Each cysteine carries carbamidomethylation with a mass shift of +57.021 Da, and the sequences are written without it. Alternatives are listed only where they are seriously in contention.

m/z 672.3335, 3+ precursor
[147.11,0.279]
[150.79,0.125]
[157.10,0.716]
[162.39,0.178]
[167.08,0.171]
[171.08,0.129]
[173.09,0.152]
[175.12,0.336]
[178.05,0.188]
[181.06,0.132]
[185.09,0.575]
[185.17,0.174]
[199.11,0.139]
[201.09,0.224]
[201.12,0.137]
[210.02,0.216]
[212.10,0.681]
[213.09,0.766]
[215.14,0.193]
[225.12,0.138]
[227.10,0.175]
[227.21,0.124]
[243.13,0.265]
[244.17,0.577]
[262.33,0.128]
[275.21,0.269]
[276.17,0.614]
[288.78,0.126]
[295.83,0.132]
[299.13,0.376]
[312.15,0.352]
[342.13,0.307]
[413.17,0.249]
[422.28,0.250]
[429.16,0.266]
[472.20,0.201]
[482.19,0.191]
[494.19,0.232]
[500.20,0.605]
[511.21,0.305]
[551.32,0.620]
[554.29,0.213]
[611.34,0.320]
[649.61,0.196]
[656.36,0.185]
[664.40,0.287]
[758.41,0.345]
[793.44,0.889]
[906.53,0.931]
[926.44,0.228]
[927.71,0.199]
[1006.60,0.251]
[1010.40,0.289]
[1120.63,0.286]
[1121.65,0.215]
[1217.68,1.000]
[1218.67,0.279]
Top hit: SPEDAPNSPDVLEIEFKK, 90%
Calculated mass: 2013.9895 Da
Precursor mass error: -5.4 ppm
Share of listed intensity explained: 70%
Backbone bonds with an ion: 13 of 17
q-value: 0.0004
Protein: Argininosuccinate synthase (ASSY, B5XAP9)
Position in protein: 211-228
Interpreted peaks:
147.11: y1
157.10: a2
167.08: b2-H2O
185.09: b2
199.11: int. PE-CO
212.10: int. PN
213.09: int. PD
215.14: int. LE-CO
225.12: int. LE-H2O
227.10: int. PE
243.13: int. LE
275.21: y2
276.17: int. FK
299.13: int. PNS
312.15: int. PDV
342.13: int. PED
413.17: int. PEDA
422.28: y3
429.16: b4
482.19: b5-H2O
500.20: b5
511.21: int. PNSPD
551.32: y4
664.40: y5
758.41: y13(2+)
793.44: y6
906.53: y7
926.44: b17-NH3(2+)
1010.40: b10
1120.63: y9
1217.68: y10

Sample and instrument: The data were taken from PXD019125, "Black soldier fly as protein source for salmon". The sample analysed here came from Salmo salar. Experimental condition: material: skin mucus; time: 7 weeks of feeding. Peptides were generated by digestion with trypsin. MS2 spectra: HCD, acquired on Q Exactive.